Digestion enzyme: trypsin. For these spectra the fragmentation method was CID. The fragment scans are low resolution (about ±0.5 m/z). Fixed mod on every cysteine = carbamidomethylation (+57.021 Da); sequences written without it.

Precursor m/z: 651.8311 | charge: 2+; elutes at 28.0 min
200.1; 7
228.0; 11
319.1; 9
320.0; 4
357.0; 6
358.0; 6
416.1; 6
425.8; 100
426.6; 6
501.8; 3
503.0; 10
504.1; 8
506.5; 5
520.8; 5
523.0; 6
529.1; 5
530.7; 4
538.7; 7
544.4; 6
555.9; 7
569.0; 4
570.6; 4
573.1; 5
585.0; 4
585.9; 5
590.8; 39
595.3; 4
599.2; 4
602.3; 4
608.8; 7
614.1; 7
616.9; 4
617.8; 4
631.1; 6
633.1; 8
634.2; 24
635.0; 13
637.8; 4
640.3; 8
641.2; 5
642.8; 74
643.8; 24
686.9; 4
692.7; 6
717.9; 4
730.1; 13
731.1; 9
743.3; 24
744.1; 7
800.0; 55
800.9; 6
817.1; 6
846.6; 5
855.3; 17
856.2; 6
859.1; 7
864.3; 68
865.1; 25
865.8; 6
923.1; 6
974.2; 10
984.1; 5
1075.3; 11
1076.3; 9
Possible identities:
1. LNTDESPNIATK (99%)
Modifications: none
Error: +1.0 ppm
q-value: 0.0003
Precursor neutral mass: 1301.648 Da
Order not shown by the fragments: L1-N2, D4-E5, S6-I9, A10-K12
Assignments: y3 319.1, y7 730.1, y9 974.2, y10 1075.3, b2 228.0, b5 573.1, b4-H2O 425.8, b5-NH3 555.9, a2 200.1, a4 416.1, prec-H2O^2+ 642.8, y10 isotope 1076.3